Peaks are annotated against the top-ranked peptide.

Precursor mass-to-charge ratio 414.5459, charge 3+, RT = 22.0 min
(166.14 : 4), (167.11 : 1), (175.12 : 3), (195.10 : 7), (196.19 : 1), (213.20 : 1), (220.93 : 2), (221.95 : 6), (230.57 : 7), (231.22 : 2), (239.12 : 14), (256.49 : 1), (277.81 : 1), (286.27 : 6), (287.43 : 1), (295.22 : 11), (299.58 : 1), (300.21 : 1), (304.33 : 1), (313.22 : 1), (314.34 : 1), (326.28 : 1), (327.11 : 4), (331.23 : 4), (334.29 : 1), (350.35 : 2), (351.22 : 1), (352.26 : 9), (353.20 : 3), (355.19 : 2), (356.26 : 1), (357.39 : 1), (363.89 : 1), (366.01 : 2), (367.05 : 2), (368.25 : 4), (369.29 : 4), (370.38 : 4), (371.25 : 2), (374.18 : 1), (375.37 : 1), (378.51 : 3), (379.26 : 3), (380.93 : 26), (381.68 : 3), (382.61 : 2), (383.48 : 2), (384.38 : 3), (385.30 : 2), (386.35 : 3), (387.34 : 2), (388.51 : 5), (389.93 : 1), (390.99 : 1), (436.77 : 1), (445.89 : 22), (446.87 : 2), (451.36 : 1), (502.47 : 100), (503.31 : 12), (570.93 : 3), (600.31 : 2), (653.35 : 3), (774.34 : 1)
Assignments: 166.14: y2²⁺, 175.12: y1, 239.12: b2, 295.22: y4²⁺, 327.11: b6²⁺, 331.23: y2, 352.26: b3, 353.20: b3 isotope, 380.93: y9³⁺, 445.89: y7²⁺, 502.47: y8²⁺, 570.93: y9²⁺, 653.35: b6
Match: THLVSDEERR
Certainty: confident
Formula: C50H84N18O19; Mass error: -0.1 ppm; Explained intensity: 62%; Cleavages seen: 6 of 9; Protein match: Flagellar attachment zone protein 1 conserved domain-containing protein (TCDM_05004, V5AZQ0); Location: 1086-1095; Measured neutral mass: 1240.616 Da; Stretches of unproven order: V4-D6

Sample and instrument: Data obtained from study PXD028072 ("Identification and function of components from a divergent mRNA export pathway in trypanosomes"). Organism: Trypanosoma cruzi Dm28c. The digesting enzyme was trypsin. The mass spectrometer used for acquisition was LTQ Orbitrap XL ETD. Fragment masses are of low resolution, good to about 0.5 m/z.